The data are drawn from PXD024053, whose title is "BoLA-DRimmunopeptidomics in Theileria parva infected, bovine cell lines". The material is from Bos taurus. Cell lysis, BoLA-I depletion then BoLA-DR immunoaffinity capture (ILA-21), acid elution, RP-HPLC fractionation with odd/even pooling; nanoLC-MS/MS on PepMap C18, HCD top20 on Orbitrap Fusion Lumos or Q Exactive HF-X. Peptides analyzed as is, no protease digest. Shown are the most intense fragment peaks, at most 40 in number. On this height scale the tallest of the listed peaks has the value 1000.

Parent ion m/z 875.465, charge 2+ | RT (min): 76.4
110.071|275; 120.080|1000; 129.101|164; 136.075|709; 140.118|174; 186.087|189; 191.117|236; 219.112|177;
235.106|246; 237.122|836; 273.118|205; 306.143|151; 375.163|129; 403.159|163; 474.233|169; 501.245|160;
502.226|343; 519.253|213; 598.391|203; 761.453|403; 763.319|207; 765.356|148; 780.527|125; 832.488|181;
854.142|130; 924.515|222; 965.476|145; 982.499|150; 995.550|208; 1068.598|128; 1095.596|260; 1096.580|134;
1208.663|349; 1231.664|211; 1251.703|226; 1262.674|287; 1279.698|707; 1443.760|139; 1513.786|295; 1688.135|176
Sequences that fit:
1) QGSFVYTKALLAYAFA - 0.99
Calculated mass: 1748.9138 Da
Matched intensity: 67%
Bond coverage: 8 of 15
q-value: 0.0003
Protein match: Pregnancy zone protein (LOC506828, F1MJK3)
Location: 1154-1169
Protein's organism: Bos taurus
Fragment ions:
- y2, 237.122
- y10, 1068.598
- y11, 1231.664
- b2, 186.087
- b3, 273.118
- b5, 519.253
- b9, 982.499
- b11, 1208.663
- b12, 1279.698
- b14, 1513.786
- y2-H2O, 219.112
- b4-NH3, 403.159
- b5-H2O, 501.245
- b5-NH3, 502.226
- b7-H2O, 765.356
- b9-NH3, 965.476
- b12-NH3, 1262.674
- a12, 1251.703
- int(SF), 235.106
- int(AYA), 306.143
- imm F, 120.080
- imm Y, 136.075